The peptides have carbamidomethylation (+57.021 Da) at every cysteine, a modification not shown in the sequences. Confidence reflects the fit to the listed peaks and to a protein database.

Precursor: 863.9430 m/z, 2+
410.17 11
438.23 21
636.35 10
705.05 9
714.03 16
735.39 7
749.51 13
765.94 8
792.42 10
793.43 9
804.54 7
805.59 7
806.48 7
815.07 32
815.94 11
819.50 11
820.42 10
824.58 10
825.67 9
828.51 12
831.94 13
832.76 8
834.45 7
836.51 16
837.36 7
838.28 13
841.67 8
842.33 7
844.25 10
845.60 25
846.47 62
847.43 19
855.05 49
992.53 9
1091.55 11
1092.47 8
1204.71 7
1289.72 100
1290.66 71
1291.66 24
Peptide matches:
1) TQAHPEATVGVLTMSGK	0.99
Modifications: none | Elemental formula: C73H123N21O25S | Precursor error: -0.3 ppm | Matched intensity: 52% | Bonds covered: 7 of 16 | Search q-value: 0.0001 | Source protein: 26S proteasome non-ATPase regulatory subunit 4 homolog (CHLRE_16g663500v5, A0A2K3CTP8) | Protein positions: 39-55 | Precursor neutral mass: 1725.871 Da
Annotated peaks:
| m/z | ion |
|---|---|
| 792.42 | y8 |
| 1289.72 | y13 |
| 714.03 | y14++ |
| 749.51 | y15++ |
| 438.23 | b4 |
| 836.51 | b8 |
| 1091.55 | b11 |
| 1204.71 | b12 |
| 705.05 | y14-H2O++ |
| 804.54 | y16-H2O++ |
| 636.35 | y6 or a6 |
| 992.53 | y10 or b10 |
| 855.05 | prec-H2O++ |
| 837.36 | b8 isotope |
| 1092.47 | b11 isotope |
| 1290.66 | y13 isotope |

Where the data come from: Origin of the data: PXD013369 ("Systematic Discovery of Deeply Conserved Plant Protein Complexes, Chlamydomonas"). The sample under study is from Chlamydomonas reinhardtii. Recorded for this sample: run type: fraction series; material: whole cells; fraction: 50. Digestion: trypsin. How were the ions fragmented? By CID. MS2 resolution: low (0.5 m/z tolerance).